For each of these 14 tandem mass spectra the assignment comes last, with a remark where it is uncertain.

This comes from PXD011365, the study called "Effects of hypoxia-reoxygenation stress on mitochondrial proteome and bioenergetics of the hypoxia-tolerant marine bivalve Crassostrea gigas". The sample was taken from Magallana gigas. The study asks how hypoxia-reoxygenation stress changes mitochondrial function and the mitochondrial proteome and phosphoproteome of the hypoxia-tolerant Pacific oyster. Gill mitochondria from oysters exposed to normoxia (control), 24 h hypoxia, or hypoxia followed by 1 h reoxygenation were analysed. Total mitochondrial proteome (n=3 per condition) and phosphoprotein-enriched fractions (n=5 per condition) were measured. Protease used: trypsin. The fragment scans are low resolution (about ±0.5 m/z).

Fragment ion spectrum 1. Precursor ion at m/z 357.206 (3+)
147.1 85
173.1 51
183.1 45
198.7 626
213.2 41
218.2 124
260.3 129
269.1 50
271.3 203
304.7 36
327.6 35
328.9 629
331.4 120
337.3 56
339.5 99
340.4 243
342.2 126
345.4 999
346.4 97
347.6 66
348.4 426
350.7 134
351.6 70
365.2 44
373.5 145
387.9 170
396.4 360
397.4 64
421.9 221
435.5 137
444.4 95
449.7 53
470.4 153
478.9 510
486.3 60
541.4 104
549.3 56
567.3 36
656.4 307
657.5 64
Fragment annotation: 147.1 [y1]; 173.1 [a2]; 183.1 [b2-H2O]; 260.3 [y2]; 271.3 [y5-H2O²⁺]; 304.7 [b6-H2O²⁺]; 328.9 [y6²⁺]; 340.4 [b7-H2O²⁺]; 435.5 [y8²⁺]; 444.4 [y4]; 541.4 [y5-H2O]; 656.4 [y6]; 657.5 [y6 isotope]
Likeliest peptide: EAGRPDAILK
Reliability: firm
Modified residues: none; Order not shown by the fragments: E1-A2, G3-R4, P5-D6, A7-I8

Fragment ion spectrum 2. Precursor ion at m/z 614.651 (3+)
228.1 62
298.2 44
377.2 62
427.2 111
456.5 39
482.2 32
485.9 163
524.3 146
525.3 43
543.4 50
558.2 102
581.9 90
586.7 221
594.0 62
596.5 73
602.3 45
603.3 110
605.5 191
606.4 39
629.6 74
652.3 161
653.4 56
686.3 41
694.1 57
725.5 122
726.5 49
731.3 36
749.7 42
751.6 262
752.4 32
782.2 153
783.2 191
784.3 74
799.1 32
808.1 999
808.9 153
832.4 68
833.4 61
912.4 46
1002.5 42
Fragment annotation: 228.1 [b2]; 485.9 [y8²⁺]; 543.4 [y9²⁺]; 581.9 [y15³⁺]; 594.0 [y10²⁺]; 629.6 [y11²⁺]; 694.1 [y12²⁺]; 751.6 [y13²⁺]; 808.1 [y14²⁺]
Likeliest peptide: VQLDEATDPWGVKVER
Reliability: good
Modified residues: none; Order not shown by the fragments: P9-R16

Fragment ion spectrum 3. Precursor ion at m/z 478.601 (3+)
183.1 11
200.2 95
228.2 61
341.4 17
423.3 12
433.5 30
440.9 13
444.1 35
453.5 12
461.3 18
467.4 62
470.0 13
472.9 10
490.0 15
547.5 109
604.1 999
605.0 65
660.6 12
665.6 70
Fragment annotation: 200.2 [a2]; 228.2 [b2]; 433.5 [y7²⁺]; 547.5 [y9²⁺]; 604.1 [y10²⁺]
Likeliest peptide: NILDIVSANYRR
Reliability: good
Modified residues: none; Order not shown by the fragments: N1-I2, D4-I5, V6-R12

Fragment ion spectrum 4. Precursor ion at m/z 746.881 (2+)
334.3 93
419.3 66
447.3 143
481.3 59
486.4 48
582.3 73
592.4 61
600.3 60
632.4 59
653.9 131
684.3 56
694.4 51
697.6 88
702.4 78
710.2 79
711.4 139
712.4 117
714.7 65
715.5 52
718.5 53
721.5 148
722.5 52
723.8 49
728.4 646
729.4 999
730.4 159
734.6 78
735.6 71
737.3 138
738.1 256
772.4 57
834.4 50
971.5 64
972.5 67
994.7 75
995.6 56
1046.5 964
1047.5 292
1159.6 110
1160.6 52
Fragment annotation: 334.3 [b3]; 419.3 [a4]; 447.3 [b4]; 653.9 [y12²⁺]; 697.6 [y13²⁺]; 721.5 [y7]; 722.5 [y7 isotope]; 738.1 [precursor-H2O²⁺]; 772.4 [b7]; 834.4 [y8]; 1046.5 [y10]; 1047.5 [y10 isotope]; 1159.6 [y11]; 1160.6 [y11 isotope]
Likeliest peptide: VSM(ox)LPDITTGSEVK
Reliability: good
Modified residues: oxidation on M3; Order not shown by the fragments: P5-D6, T8-K14

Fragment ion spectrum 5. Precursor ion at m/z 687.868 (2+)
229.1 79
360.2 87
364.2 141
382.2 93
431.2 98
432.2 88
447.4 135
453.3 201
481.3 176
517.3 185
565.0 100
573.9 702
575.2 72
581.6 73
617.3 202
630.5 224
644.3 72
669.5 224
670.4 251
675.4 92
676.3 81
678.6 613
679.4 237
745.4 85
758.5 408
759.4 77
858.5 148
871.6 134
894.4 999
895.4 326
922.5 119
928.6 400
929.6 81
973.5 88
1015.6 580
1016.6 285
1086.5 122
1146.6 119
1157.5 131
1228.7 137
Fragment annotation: 229.1 [b2]; 360.2 [b3]; 447.4 [b4]; 517.3 [y5]; 565.0 [y11-H2O²⁺]; 573.9 [y11²⁺]; 617.3 [b6]; 630.5 [y6 or y12²⁺]; 678.6 [precursor-H2O²⁺]; 745.4 [b7]; 758.5 [y7]; 759.4 [y7 isotope]; 858.5 [b8]; 871.6 [y8]; 928.6 [y9]; 929.6 [y9 isotope]; 973.5 [b9]; 1015.6 [y10]; 1016.6 [y10 isotope]; 1086.5 [b10]; 1146.6 [y11]; 1157.5 [b11]; 1228.7 [b12]
Likeliest peptide: DLMSGLQLDLAAK
Reliability: firm
Modified residues: none; Order not shown by the fragments: D1-L2

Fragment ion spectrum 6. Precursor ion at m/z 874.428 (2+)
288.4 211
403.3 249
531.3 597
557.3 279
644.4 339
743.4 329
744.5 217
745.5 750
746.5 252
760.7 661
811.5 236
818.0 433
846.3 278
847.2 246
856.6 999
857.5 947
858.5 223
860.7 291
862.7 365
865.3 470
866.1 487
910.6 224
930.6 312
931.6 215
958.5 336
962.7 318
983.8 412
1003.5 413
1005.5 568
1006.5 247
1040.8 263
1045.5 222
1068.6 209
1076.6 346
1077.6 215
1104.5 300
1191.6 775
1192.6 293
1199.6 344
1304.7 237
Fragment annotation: 288.4 [y2]; 403.3 [y3]; 531.3 [y4]; 557.3 [b5]; 644.4 [y5]; 743.4 [b7]; 745.5 [y6]; 746.5 [y6 isotope]; 760.7 [y13²⁺]; 865.3 [precursor-H2O²⁺]; 1003.5 [b9]; 1005.5 [y8]; 1006.5 [y8 isotope]; 1076.6 [y9]; 1077.6 [y9 isotope]; 1104.5 [b10]; 1191.6 [y10]; 1192.6 [y10 isotope]; 1199.6 [b11-H2O]; 1304.7 [y11]
Likeliest peptide: DISQLDAMETLQDLR
Reliability: firm
Modified residues: none; Order not shown by the fragments: D1-I2, S3-Q4, M8-E9, L14-R15

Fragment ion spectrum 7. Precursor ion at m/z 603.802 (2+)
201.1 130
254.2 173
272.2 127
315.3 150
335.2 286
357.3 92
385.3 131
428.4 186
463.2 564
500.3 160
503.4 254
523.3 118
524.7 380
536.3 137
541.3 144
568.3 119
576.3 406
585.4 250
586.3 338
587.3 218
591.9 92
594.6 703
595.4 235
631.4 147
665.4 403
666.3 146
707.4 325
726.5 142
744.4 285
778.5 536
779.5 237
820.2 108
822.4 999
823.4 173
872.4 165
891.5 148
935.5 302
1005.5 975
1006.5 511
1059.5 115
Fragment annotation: 254.2 [b3-H2O]; 272.2 [b3]; 335.2 [y2]; 357.3 [a4]; 385.3 [b4]; 463.2 [y3]; 500.3 [b5]; 524.7 [y8²⁺]; 568.3 [y9²⁺]; 576.3 [y4]; 594.6 [precursor-H2O²⁺]; 631.4 [b6]; 707.4 [y5]; 726.5 [b7-H2O]; 744.4 [b7]; 822.4 [y6]; 823.4 [y6 isotope]; 872.4 [b8]; 935.5 [y7]
Likeliest peptide: ASLLDMLQC(cam)R
Reliability: firm
Modified residues: carbamidomethylation on C9; Order not shown by the fragments: C9-R10

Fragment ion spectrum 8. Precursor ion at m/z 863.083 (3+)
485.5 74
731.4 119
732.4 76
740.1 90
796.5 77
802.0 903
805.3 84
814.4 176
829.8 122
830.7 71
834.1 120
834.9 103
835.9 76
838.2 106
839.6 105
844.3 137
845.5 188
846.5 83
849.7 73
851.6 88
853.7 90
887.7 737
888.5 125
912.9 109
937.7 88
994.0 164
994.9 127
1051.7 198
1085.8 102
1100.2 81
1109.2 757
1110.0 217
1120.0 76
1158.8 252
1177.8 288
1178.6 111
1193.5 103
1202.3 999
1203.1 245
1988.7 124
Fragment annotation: 731.4 [y7]; 740.1 [y20³⁺]; 796.5 [b8-H2O]; 802.0 [y22³⁺]; 814.4 [b8]; 887.7 [y16²⁺]; 994.0 [y18²⁺]; 1051.7 [y19²⁺]; 1100.2 [y20-H2O²⁺]; 1109.2 [y20²⁺]; 1120.0 [b21²⁺]; 1158.8 [y21²⁺]; 1177.8 [b22²⁺]; 1193.5 [y22-NH3²⁺ or y22-H2O²⁺]; 1202.3 [y22²⁺]
Likeliest peptide: AISVDDNVPETESKDQKPVADDSK
Reliability: good
Modified residues: none; Order not shown by the fragments: A1-I2, N7-V8, P9-K17, P18-D21, S23-K24

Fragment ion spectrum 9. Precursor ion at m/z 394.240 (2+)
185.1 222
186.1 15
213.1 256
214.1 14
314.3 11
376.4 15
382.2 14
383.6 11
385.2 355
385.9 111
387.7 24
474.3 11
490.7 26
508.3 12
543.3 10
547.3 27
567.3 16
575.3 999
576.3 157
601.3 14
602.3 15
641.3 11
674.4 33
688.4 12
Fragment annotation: 185.1 [a2]; 213.1 [b2]; 385.2 [precursor-H2O²⁺]; 575.3 [y5]; 576.3 [y5 isotope]; 641.3 [b6]; 674.4 [y6]
Likeliest peptide: IVTMPVK
Reliability: firm
Modified residues: none; Order not shown by the fragments: T3-V6

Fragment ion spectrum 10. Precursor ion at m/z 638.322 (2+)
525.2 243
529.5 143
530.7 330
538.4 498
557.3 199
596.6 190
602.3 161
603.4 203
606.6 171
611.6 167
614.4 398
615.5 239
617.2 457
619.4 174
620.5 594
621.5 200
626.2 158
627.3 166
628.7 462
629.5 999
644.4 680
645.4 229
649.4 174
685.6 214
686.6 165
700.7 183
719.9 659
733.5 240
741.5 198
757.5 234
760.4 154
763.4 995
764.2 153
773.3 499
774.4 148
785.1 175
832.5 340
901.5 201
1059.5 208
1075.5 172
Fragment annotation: 538.4 [y9²⁺]; 614.4 [b6-H2O]; 627.3 [y5-NH3]; 629.5 [precursor-H2O²⁺]; 644.4 [y5]; 645.4 [y5 isotope]; 773.3 [y6]; 774.4 [y6 isotope]; 901.5 [y7]; 1075.5 [y9]
Likeliest peptide: SLSSQEPMLQR
Reliability: good
Modified residues: none; Order not shown by the fragments: S1-L2, P7-R11

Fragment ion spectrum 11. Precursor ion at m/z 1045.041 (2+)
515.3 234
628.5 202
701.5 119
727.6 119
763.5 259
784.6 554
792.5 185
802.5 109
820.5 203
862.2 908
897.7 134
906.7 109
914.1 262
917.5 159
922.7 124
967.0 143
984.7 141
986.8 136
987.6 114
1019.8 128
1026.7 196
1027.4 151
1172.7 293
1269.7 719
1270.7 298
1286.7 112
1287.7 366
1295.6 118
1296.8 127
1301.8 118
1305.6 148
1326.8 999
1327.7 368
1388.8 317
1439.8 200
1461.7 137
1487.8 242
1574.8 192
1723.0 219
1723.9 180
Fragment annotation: 515.3 [y5]; 628.5 [y6]; 701.5 [b6]; 727.6 [y7]; 784.6 [y8]; 897.7 [y9]; 914.1 [y18²⁺]; 917.5 [b8]; 984.7 [y10]; 1172.7 [y12]; 1287.7 [b12-H2O]; 1301.8 [y13]; 1305.6 [b12]; 1388.8 [y14]; 1461.7 [b14]; 1487.8 [y15]; 1574.8 [b15]
Likeliest peptide: FDPEIVSEMGSIGVLGPTIK
Reliability: good
Modified residues: none; Order not shown by the fragments: F1-D2, P3-I5, M9-G10, G16-K20

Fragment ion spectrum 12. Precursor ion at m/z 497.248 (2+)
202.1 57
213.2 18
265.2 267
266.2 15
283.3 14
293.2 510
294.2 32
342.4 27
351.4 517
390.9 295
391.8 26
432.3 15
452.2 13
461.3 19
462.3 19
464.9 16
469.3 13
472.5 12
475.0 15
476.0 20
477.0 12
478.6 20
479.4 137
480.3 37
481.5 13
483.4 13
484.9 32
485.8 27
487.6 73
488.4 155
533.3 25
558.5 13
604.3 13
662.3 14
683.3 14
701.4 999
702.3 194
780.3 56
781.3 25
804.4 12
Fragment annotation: 265.2 [a2]; 293.2 [b2]; 342.4 [y7-H2O²⁺]; 351.4 [y7²⁺]; 488.4 [precursor-H2O²⁺]; 533.3 [y5]; 701.4 [y7]; 702.3 [y7 isotope]
Likeliest peptide: YEPATSTPK
Reliability: firm
Modified residues: none; Order not shown by the fragments: Y1-E2, P3-A4, T5-K9

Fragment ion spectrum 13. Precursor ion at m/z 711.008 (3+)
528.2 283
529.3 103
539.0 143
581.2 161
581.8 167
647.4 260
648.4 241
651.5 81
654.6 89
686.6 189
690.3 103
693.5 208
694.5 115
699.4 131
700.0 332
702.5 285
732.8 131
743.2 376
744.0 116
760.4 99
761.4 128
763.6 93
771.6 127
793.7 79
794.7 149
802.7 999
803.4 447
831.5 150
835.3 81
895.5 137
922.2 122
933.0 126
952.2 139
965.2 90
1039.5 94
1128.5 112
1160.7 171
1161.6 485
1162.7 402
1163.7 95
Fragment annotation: 528.2 [b5]; 529.3 [b5 isotope]; 647.4 [y5]; 686.6 [b13²⁺]; 743.2 [b14²⁺]; 760.4 [y6]; 771.6 [b15²⁺]; 793.7 [y14-H2O²⁺]; 802.7 [y14²⁺]; 831.5 [y7]; 1039.5 [b10]
Likeliest peptide: NADNIPLMIGNM(ox)AIGNWDR
Reliability: tentative
Not ruled out: NADNIPLM(ox)IGNMAIGNWDR (speculative)
Too few site-determining ions to place the modification firmly.

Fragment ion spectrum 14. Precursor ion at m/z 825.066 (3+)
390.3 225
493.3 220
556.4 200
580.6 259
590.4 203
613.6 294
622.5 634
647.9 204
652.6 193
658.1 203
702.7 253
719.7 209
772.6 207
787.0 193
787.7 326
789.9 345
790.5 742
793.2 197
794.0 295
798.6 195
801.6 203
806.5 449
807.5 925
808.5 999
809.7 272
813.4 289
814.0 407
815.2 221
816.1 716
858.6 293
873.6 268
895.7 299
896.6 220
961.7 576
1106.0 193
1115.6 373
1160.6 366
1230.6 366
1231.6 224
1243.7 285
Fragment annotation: 580.6 [b10²⁺]; 613.6 [y12-H2O²⁺]; 622.5 [y12²⁺]; 658.1 [y13²⁺]; 787.7 [y7]; 808.5 [b15²⁺]; 858.6 [y8]; 1230.6 [b11]; 1231.6 [b11 isotope]; 1243.7 [y12]
Likeliest peptide: FQSDSHILAC(cam)APSNSAADLLAER
Reliability: good
Modified residues: carbamidomethylation on C10; Order not shown by the fragments: F1-C10, P12-S15, A17-R23